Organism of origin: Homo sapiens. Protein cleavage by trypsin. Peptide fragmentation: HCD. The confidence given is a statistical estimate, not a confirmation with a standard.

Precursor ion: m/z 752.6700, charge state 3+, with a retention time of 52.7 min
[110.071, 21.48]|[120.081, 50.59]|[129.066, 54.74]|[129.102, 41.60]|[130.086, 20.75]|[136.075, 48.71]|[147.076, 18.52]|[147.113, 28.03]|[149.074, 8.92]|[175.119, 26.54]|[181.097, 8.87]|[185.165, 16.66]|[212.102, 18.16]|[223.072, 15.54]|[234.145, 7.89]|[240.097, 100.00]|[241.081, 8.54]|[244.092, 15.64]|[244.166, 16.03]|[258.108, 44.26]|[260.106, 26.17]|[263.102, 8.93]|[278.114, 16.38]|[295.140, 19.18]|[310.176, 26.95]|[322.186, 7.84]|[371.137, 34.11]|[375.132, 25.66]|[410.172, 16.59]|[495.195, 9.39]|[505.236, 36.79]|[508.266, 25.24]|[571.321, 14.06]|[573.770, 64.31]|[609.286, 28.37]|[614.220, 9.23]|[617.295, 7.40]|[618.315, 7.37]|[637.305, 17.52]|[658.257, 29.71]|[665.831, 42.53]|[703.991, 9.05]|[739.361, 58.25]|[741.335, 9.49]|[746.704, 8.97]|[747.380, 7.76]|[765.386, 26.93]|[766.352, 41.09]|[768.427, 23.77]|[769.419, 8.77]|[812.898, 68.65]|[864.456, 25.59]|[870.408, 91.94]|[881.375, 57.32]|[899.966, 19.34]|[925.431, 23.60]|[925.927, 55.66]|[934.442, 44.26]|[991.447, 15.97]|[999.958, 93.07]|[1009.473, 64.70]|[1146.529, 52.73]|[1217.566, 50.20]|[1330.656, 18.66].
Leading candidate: Q(+0.98)QMQDFFLAHKDEEWFR (70%); or QQ(+0.98)MQDFFLAHKDEEWFR (20%)
Localization is not certain.
From protein: Serrate RNA effector molecule homolog (SRRT, Q9BXP5) | Protein positions: 182-198 | Protein's organism: Homo sapiens | Neutral mass: 2254.988 Da
Explained peaks (best match): 110.071 immonium H | 120.081 immonium F | 175.119 y1 | 240.097 b2-H2O | 241.081 b2-NH3 | 244.092 internal QD | 258.108 b2 | 260.106 internal QM | 263.102 internal DF | 322.186 y2 | 371.137 b3-H2O | 375.132 internal MQD | 410.172 internal DFF | 505.236 y7^2 | 508.266 y3 | 573.770 y8^2 | 609.286 y9^2 | 614.220 b5-H2O | 637.305 y4 | 665.831 y10^2 | 739.361 y11^2 | 766.352 y5 | 812.898 y12^2 | 870.408 y13^2 | 881.375 y6 | 925.431 y14-H2O^2 | 925.927 y14-NH3^2 | 934.442 y14^2 | 999.958 y15^2 | 1009.473 y7 | 1146.529 y8 | 1217.566 y9 | 1330.656 y10